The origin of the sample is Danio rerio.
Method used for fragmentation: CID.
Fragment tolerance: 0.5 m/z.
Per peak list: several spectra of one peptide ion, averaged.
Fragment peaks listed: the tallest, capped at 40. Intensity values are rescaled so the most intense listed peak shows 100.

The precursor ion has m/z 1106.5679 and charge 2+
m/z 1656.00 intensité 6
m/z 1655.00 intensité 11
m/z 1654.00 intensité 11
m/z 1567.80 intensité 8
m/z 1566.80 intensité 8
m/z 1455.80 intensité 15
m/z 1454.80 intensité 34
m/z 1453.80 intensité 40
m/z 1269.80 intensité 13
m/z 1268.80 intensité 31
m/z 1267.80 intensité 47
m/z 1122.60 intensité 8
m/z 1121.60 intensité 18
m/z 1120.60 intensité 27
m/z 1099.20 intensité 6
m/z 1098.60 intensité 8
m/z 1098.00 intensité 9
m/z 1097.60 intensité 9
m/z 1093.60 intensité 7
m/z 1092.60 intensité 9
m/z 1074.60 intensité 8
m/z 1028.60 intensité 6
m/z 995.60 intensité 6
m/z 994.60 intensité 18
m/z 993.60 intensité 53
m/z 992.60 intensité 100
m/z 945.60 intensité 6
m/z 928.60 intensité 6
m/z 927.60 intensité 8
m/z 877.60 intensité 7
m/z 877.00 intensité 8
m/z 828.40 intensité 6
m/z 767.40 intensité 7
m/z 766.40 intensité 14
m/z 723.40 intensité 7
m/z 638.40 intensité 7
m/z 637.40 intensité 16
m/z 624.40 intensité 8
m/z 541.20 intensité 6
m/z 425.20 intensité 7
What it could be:
1. SAATEVSLWFKPEELVSYR (confidence 99%)
Calculated mass: 2211.1212 Da
Fragment annotation:
  425.20 y3
  541.20 b6-H2O
  637.40 y5
  638.40 y5 iso1
  766.40 y6
  767.40 y6 iso1
  877.00 y14++
  927.60 b9-H2O
  928.60 b9-H2O iso1
  945.60 b9
  992.60 y8
  993.60 y8 iso1
  1074.60 b10-H2O
  1092.60 b10
  1093.60 b10 iso1
  1097.60 prec-H2O++
  1120.60 y9
  1121.60 y9 iso1
  1267.80 y10
  1268.80 y10 iso1
  1453.80 y11
  1454.80 y11 iso1
  1566.80 y12
  1567.80 y12 iso1
  1654.00 y13
  1655.00 y13 iso1